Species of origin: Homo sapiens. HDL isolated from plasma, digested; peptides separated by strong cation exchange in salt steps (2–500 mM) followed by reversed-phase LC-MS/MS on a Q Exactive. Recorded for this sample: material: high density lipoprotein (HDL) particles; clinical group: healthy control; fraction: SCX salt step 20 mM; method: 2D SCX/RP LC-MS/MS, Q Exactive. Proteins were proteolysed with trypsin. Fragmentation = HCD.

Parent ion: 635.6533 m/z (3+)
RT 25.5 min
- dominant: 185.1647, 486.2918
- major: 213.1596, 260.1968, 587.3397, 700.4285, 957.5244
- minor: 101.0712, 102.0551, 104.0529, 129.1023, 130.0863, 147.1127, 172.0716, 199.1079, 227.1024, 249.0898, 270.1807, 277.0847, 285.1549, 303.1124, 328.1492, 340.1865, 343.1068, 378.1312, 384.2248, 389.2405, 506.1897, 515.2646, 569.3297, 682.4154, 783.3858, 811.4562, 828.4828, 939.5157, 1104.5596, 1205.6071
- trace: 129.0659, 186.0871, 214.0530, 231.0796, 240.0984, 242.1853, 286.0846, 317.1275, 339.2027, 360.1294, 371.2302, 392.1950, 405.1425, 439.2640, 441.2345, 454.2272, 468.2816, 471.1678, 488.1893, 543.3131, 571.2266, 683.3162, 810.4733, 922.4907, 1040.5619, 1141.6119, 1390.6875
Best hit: VIGNMGQTM(+15.99)EQLTPELK
Match probability: 0.99
PTMs: oxidation on M9; Calculated monoisotopic mass: 1903.9383 Da; Bonds covered: 14 of 16; From protein: Apolipoprotein B-100 (APOB, P04114); Location: 491-507; Species: Homo sapiens; Observed mass: 1903.938 Da
Ion assignments:
101.0712: immonium Q
102.0551: immonium E
104.0529: immonium M
129.1023: y1-H2O
130.0863: y1-NH3
147.1127: y1
172.0716: int(GN)
185.1647: a2
186.0871: int(GQ)
199.1079: int(TP)
213.1596: b2
227.1024: int(PE)
231.0796: int(TM(+15.99)-H2O)
242.1853: a3
249.0898: int(TM(+15.99))
260.1968: y2
270.1807: b3
277.0847: int(M(+15.99)E)
285.1549: int(IGN)
303.1124: int(GNM)
317.1275: int(MGQ)
328.1492: int(TPE)
340.1865: int(PEL)
371.2302: y3-H2O
378.1312: int(TM(+15.99)E)
384.2248: b4
389.2405: y3
405.1425: int(M(+15.99)EQ)
441.2345: int(LTPE)
468.2816: y4-H2O
486.2918: y4
506.1897: int(QTM(+15.99)E)
515.2646: b5
569.3297: y5-H2O
587.3397: y5
682.4154: y6-H2O
683.3162: b7-NH3
700.4285: y6
783.3858: b8-H2O
810.4733: y7-H2O
811.4562: y7-NH3
828.4828: y7
939.5157: y8-H2O
957.5244: y8
1040.5619: y9-CH4SO
1104.5596: y9
1141.6119: y10-CH4SO
1205.6071: y10
1390.6875: y12